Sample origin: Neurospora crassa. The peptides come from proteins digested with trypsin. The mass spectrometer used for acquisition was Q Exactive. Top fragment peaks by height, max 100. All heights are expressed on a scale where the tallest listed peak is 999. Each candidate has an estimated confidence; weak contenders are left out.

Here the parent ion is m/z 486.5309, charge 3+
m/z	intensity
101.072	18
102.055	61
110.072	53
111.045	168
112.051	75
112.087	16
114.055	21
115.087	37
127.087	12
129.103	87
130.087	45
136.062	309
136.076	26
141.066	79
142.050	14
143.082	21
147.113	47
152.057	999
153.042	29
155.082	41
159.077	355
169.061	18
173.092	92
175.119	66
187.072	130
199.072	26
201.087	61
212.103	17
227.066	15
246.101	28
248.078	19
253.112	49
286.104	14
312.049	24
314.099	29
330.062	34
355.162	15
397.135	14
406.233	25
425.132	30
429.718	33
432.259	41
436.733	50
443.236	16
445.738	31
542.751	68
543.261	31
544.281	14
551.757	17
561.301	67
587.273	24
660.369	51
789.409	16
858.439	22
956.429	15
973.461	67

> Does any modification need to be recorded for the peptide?
Yes. Modification list: phosphorylation on S6.

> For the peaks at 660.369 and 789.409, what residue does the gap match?
The residue matching the gap of 129.040 is glutamate (E), residue mass 129.043.

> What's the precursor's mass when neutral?
Taking the proton mass 1.00728 off the m/z and then multiplying by 3 gives 1456.571 Da.

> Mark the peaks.
  147.113 y1 +K
  432.259 y3 +RE
  561.301 y4 +E
  660.369 y5 +V
  789.409 y6 +E
  187.072 b2 +DA
  129.103 y1-H2O
  130.087 y1-NH3
  858.439 y7-H3PO4
  429.718 y7-H3PO4++
  973.461 y8-H3PO4
  551.757 y9-H3PO4++
  587.273 y10-H3PO4++
  169.061 b2-H2O
  159.077 a2
  102.055 immonium E
  112.087 immonium R-NH3

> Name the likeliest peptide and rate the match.
* DAAEDS(ph)EVEREK | 99%

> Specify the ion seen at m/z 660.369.
m/z 660.369 is due to y5, that is, the last 5 residues (VEREK), charge 1+.